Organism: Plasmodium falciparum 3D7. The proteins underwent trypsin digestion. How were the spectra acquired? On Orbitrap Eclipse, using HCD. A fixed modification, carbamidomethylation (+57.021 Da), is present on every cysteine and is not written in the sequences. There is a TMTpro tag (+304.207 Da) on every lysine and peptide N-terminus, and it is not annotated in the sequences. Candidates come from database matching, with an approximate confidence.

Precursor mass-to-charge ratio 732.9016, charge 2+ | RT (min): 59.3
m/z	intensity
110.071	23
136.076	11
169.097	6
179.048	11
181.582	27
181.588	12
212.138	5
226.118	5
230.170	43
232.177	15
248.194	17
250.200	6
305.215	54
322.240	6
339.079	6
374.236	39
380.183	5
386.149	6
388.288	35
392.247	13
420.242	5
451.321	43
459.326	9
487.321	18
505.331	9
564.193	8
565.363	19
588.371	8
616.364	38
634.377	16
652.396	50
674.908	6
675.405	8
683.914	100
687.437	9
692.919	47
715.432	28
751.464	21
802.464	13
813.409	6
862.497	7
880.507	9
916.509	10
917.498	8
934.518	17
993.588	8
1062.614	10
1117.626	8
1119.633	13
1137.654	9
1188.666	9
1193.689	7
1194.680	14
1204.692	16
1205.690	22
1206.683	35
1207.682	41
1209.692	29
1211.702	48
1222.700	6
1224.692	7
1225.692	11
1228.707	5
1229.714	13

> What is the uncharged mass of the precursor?
1463.789 Da, i.e. (m/z − 1.00728) × 2.

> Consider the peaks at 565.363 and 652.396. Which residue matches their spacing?
Measured gap 87.033 versus residue mass 87.032: a match to serine (S).

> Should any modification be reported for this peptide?
Yes, as follows: phosphorylation on S1.

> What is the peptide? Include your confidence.
S[+79.9663]LEVSNK
Match confidence: 0.99
Could also be: none

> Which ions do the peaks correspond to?
451.321 [y_1]; 565.363 [y_2]; 652.396 [y_3]; 751.464 [y_4]; 880.507 [y_5]; 993.588 [y_6]; 813.409 [b_4]; 862.497 [y_5-H2O]; 487.321 [b_2-H3PO4]; 616.364 [b_3-H3PO4]; 715.432 [b_4-H3PO4]; 802.464 [b_5-H3PO4]; 916.509 [b_6-H3PO4]; 683.914 [precursor-H3PO4 2+]; 305.215 [whole tag]

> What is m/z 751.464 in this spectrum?
m/z 751.464 is y_4: the last 4 residues (VSNK), charge 1+.

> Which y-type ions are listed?
y1, y2, y3, y4, y5 and y6.

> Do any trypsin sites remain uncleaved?
The peptide contains none.

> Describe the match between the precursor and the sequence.
The deviation from the calculated m/z of 732.9014 is +0.3 ppm.